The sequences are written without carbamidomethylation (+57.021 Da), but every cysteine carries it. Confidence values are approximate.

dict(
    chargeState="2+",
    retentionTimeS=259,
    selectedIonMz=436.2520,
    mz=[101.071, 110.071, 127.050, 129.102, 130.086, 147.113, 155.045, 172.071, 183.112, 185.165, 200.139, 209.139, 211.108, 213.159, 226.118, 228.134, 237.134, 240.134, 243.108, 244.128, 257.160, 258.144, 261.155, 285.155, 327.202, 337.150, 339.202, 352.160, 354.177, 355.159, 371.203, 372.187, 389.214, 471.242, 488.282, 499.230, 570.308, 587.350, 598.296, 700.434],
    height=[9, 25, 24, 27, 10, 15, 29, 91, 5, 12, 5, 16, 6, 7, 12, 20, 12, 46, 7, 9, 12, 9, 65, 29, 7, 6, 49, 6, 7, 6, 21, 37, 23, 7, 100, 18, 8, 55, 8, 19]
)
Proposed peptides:
1. GNLVVQNK (near certain, 99%)
Molecular formula: C37H66N12O12
Explained intensity: 70%
Bonds covered: 6 of 7
Assignments: 101.071: immonium Q; 129.102: y1-H2O; 130.086: y1-NH3; 147.113: y1; 155.045: b2-NH3; 172.071: b2; 185.165: internal-LV-CO; 200.139: internal-NL-CO; 213.159: internal-LV; 228.134: internal-NL; 243.108: internal-QN; 244.128: y2-NH3; 257.160: a3; 261.155: y2; 285.155: b3; 327.202: internal-NLV; 371.203: y3-H2O; 372.187: y3-NH3; 389.214: y3; 488.282: y4; 587.350: y5; 700.434: y6

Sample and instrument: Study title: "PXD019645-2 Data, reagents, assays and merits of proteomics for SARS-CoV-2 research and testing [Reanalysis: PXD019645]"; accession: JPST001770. Cell line proteomes, deep-scale with peptide fractionation; LC-MS/MS on an Orbitrap Fusion Lumos; reanalysed with MaxQuant. The protease here was trypsin. Acquisition was done on Orbitrap Fusion Lumos.